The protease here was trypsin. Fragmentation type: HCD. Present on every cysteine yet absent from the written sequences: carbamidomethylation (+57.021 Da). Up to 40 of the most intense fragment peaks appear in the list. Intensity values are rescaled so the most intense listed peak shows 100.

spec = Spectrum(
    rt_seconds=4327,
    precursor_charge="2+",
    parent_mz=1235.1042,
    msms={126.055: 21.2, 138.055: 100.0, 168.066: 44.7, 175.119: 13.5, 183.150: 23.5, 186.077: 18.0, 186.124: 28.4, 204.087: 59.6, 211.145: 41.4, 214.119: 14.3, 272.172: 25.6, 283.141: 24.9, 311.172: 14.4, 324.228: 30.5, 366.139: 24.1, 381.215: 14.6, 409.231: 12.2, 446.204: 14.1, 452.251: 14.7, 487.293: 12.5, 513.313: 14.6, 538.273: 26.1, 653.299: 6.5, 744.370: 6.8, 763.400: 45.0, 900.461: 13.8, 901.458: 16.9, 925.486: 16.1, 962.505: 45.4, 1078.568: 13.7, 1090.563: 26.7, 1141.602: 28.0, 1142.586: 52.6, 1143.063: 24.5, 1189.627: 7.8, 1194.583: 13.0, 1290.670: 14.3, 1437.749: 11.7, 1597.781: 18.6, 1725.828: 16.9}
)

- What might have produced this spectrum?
  1. NAPGQYIQCFTVQPVLDEHPR, probability 99%

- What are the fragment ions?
  175.12 y1 +R | 272.17 y2 +P | 409.23 y3 +H | 538.27 y4 +E | 653.30 y5 +D | 962.51 y8 +PVL | 1090.56 y9 +Q | 1189.63 y10 +V | 1290.67 y11 +T | 1437.75 y12 +F | 1597.78 y13 +C | 1725.83 y14 +Q | 283.14 b3 +NAP | 744.37 b7 | 446.20 PGQY internal

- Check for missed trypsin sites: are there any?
  The peptide contains none.

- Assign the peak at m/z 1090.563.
  For m/z 1090.563, the assignment is y9: the last 9 residues (QPVLDEHPR), charge 1+.

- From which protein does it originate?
  Dedicator of cytokinesis protein 2 (DOCK2, Q92608), residues 1400 to 1420.

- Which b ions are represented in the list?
  b3 and b7.